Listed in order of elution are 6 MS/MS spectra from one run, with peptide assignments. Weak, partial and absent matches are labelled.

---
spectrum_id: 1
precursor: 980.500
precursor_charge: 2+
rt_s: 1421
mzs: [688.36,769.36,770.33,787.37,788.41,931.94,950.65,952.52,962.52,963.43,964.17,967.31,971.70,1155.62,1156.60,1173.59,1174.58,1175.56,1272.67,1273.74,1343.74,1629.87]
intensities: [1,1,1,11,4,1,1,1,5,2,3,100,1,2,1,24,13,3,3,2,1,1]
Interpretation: KSGVNMAVPTGGSQSNIQGK
P(correct): 0.60
Not ruled out: another sequence or form, probability 0.40
Interpreted peaks:
b7	688.36
b8	787.37
b8 iso1	788.41
y12-H2O	1155.62
y12	1173.59
y12 iso1	1174.58
y13	1272.67
y13 iso1	1273.74

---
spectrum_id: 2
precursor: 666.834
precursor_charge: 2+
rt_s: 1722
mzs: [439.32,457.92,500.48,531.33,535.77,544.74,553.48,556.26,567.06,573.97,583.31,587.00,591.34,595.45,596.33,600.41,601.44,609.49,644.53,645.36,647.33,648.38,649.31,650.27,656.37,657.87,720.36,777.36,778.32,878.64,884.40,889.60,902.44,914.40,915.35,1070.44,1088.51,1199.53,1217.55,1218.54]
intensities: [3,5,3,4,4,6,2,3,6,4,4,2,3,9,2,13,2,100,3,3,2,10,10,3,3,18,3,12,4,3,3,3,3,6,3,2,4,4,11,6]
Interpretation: ISAFHGHFFNR
P(correct): 0.99
Interpreted peaks:
y8++	531.33
b5	556.26
y4	583.31
precursor-H2O++	657.87
y5	720.36
y6	777.36
y6 iso1	778.32
y7	914.40
y7 iso1	915.35

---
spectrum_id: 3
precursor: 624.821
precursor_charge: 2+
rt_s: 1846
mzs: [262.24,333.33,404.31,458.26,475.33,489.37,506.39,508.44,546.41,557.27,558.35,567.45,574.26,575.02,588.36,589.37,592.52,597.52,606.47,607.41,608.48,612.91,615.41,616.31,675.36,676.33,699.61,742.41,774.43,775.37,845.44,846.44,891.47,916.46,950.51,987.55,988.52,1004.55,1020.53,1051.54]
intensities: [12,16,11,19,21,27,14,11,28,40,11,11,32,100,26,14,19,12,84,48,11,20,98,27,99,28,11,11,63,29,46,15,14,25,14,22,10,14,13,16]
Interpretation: FNAAAVSVQDAR
P(correct): 0.99
Interpreted peaks:
b2	262.24
b4	404.31
b5-NH3	458.26
b5	475.33
y4	489.37
b6-NH3	557.27
b6-NH3 iso1	558.35
b6	574.26
y5	588.36
precursor-H2O++	615.41
y6	675.36
y6 iso1	676.33
b8-H2O	742.41
y7	774.43
y7 iso1	775.37
y8	845.44
y8 iso1	846.44
y9	916.46
y10	987.55
y10 iso1	988.52

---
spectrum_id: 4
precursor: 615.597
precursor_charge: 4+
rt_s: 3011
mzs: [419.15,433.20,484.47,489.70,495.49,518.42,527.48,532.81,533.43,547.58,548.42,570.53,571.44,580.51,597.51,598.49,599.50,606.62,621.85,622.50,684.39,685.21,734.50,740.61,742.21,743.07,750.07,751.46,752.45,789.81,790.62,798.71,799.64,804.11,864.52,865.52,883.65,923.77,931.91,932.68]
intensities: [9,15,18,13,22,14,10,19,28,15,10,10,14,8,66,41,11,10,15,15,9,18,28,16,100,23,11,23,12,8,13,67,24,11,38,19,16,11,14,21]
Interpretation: IQELLPGILNQM[+15.9949]GPDSLVHLKK
P(correct): 0.90
Interpreted peaks:
b4	484.47
y10++	547.58
b5	597.51
y12++	685.21
y13++	742.21
b7	751.46
b7 iso1	752.45
y14++	798.71
b8	864.52
b8 iso1	865.52
y16++	883.65

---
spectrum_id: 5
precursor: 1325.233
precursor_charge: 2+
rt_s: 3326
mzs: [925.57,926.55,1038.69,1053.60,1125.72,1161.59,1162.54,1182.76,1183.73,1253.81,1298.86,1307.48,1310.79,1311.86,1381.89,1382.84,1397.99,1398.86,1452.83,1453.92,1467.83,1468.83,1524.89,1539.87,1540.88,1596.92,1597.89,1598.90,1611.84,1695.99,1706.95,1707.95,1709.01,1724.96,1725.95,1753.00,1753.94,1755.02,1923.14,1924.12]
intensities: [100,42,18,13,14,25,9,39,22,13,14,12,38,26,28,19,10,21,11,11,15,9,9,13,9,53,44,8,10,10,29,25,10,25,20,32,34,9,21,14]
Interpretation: LAIEASAAGLGVGSAAGAGSLPAAAVVLER
P(correct): 0.90
Interpreted peaks:
y9	925.57
y9 iso1	926.55
y10	1038.69
b12	1053.60
y11	1125.72
y12	1182.76
y12 iso1	1183.73
y13	1253.81
y14	1310.79
y14 iso1	1311.86
y15	1381.89
y15 iso1	1382.84
y16	1452.83
y16 iso1	1453.92
b18	1467.83
b18 iso1	1468.83
b19	1524.89
y17	1539.87
y17 iso1	1540.88
y18	1596.92
y18 iso1	1597.89
b20	1611.84
y19	1695.99
b21-H2O	1706.95
b21-H2O iso1	1707.95
b21	1724.96
b21 iso1	1725.95
y20	1753.00
y20 iso1	1753.94
y22	1923.14
y22 iso1	1924.12

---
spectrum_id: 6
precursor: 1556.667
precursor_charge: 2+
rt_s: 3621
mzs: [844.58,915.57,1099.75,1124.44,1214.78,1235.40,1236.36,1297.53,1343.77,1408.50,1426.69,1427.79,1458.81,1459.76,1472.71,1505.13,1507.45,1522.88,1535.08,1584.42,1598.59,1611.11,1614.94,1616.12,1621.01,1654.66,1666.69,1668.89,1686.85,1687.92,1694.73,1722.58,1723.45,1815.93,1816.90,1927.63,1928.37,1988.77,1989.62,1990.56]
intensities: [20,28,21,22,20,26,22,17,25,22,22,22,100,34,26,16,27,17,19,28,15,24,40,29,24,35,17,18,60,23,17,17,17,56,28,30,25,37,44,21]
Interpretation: ADGEYDSEEDWEEVDEDALAAEELAALK
P(correct): 0.90
Interpreted peaks:
y8	844.58
y9	915.57
y11	1099.75
y12	1214.78
b11	1297.53
y13	1343.77
b12-H2O	1408.50
y14	1458.81
y14 iso1	1459.76
b14	1654.66
y16-H2O	1668.89
y16	1686.85
y16 iso1	1687.92
y17	1815.93
y17 iso1	1816.90

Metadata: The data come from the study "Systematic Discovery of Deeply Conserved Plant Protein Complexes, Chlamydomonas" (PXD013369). Organism: Chlamydomonas reinhardtii. Native lysis (liquid N2 grinding, freeze-thaw, NP40 buffer, sonication) or CelLytic PN nuclear extraction; SEC (BioSep-SEC-s4000) or mixed-bed ion exchange (PolyWAX-PolyWAX-PolyCAT); trypsin digestion (SP3 or in solution); C18 desalting; 75 min topspeed CID LC-MS/MS on Orbitrap Fusion or Fusion Lumos. Sample conditions: run type: fraction series; material: whole cells; fraction: 50. Digested with trypsin. Fragmentation was carried out by CID. Low-resolution MS/MS; allow 0.5 m/z on fragment masses.